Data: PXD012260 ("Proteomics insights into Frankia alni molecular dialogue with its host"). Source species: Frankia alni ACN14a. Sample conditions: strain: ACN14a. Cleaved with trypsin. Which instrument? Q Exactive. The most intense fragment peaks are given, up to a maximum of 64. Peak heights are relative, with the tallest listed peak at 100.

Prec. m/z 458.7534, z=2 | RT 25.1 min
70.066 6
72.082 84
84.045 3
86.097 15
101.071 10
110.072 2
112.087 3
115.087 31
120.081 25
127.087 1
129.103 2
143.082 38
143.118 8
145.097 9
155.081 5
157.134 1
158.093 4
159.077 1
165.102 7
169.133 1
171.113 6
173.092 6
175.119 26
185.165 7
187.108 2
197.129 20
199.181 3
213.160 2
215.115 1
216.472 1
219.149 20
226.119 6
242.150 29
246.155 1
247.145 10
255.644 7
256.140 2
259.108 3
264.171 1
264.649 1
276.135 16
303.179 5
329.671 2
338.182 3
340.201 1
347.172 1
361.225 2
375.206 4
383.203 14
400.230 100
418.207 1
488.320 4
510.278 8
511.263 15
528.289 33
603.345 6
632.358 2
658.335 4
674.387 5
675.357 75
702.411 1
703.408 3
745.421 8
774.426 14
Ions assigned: 175.119 is y1, 246.155 is y2, 303.179 is y3, 400.230 is y4, 528.289 is y5, 264.649 is y5++, 675.357 is y6, 338.182 is y6++, 774.426 is y7, 143.082 is b2, 242.150 is b3, 158.093 is y1-NH3, 383.203 is y4-NH3, 511.263 is y5-NH3, 658.335 is y6-NH3, 329.671 is y6-NH3++, 115.087 is a2, 127.087 is int(PG-CO), 143.118 is int(AV-CO), 155.081 is int(PG), 171.113 is int(AV), 219.149 is int(VF-CO), 226.119 is int(QP), 247.145 is int(VF), 276.135 is int(FQ), 70.066 is immonium P, 72.082 is immonium V, 84.045 is immonium Q-NH3, 101.071 is immonium Q, 112.087 is immonium R-NH3, 120.081 is immonium F
Candidate sequences: {"AAVFQPGAR": "99%"}
Mods: none; Elemental formula: C41H65N13O11; Calculated mass: 915.4926 Da; Mass error: -0.4 ppm; Matched intensity: 81%; From protein: Catalase (katA, Q0RKZ4); Residues: 85-93; Organism: Frankia alni; Neutral mass: 915.492 Da; Stretches of unproven order: none
Likely also present: ATAADTVLR, charge 2, m/z 459.26; its peaks: 173.092 is b2, 488.320 is y4, 603.345 is y5, 674.387 is y6, 745.421 is y7